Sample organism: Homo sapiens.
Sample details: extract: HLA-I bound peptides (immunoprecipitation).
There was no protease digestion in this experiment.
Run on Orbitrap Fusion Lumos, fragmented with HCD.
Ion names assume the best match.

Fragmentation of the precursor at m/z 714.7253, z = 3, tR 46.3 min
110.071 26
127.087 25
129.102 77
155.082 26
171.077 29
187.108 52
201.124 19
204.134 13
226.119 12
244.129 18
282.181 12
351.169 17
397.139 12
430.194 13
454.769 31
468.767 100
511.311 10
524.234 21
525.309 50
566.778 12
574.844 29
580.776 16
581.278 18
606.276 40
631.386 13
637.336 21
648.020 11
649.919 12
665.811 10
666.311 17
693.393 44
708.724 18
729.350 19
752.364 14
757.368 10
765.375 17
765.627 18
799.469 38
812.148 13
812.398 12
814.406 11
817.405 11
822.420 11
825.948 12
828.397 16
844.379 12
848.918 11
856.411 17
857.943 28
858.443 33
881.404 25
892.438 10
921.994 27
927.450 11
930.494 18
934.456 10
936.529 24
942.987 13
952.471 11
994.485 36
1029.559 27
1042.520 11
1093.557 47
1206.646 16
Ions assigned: 204.134 y2, 351.169 y3, 637.336 y6, 752.364 y7, 881.404 y8, 994.485 y9, 1093.557 y10, 1206.646 y11, 822.420 y15^2+, 857.943 y16^2+, 921.994 y17^2+, 648.020 y18^3+, 201.124 b2, 799.469 b8, 936.529 b9, 468.767 b9^2+, 525.309 b10^2+, 574.844 b11^2+, 631.386 b12^2+, 187.108 y2-NH3, 817.405 y8-CH4SO, 930.494 y9-CH4SO, 1029.559 y10-CH4SO, 825.948 y16-CH4SO^2+, 282.181 b3-H2O, 693.393 prec-CH4SO^3+, 708.724 prec-H2O^3+, 110.071 immonium H, 858.443 y16^2+ isotope
Top candidate: LSVKAQTAHIVLEDGTKM[Oxidation]KG
Estimated probability: 99%
Not ruled out: none found
Mods: oxidation on M18; Chemical formula: C92H160N26O30S; Theoretical neutral mass: 2141.1514 Da; Precursor error: +1.2 ppm; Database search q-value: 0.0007; Organism: Homo sapiens; Measured neutral mass: 2141.154 Da